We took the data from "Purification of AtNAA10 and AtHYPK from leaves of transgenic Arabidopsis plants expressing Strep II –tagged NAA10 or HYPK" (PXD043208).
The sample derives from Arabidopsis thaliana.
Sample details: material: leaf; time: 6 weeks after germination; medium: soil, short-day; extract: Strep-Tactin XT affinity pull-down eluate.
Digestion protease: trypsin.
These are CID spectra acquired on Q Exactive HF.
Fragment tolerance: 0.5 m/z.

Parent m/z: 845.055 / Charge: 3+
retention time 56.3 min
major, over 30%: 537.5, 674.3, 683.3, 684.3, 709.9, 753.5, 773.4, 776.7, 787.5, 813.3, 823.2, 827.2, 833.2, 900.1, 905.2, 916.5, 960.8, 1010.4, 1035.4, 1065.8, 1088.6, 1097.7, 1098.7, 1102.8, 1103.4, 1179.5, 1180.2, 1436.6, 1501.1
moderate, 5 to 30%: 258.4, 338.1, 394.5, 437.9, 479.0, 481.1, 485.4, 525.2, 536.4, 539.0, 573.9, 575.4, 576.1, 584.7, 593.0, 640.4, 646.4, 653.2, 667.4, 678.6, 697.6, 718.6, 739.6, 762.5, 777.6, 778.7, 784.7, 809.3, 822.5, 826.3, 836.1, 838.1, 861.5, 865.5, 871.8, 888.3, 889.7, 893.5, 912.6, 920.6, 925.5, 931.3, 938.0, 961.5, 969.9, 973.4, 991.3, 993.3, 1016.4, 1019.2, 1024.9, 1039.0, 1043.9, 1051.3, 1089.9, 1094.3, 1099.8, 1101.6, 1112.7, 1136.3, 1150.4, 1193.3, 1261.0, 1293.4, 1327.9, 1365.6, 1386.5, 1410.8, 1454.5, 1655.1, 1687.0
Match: LPSFM(ox)GQQPFDTASYYAQFYR [fairly confident, 90%]
Monoisotopic mass: 2532.1420 Da
Share of listed intensity explained: 32%
Cleavages seen: 10 of 20
Order taken from the database: L1-Q8, P9-F10, D11-T12
Marked peaks:
m/z 1180.2: b20^2+
m/z 1098.7: b19^2+
m/z 683.3: b12^2+
m/z 1097.7: y8
m/z 1010.4: y7
m/z 753.5: b14-18^2+
m/z 905.2: b8
m/z 916.5: b16-18^2+
m/z 960.8: b17^2+
m/z 674.3: b12-18^2+
m/z 1436.6: b13
m/z 709.9: b13-18^2+
m/z 1150.4: y9-18
m/z 762.5: b14^2+
m/z 1024.9: b18^2+
m/z 718.6: b13^2+
m/z 1365.6: b12
m/z 338.1: y2
m/z 485.4: y3
m/z 888.3: b8-17
m/z 925.5: b16^2+
m/z 575.4: b10^2+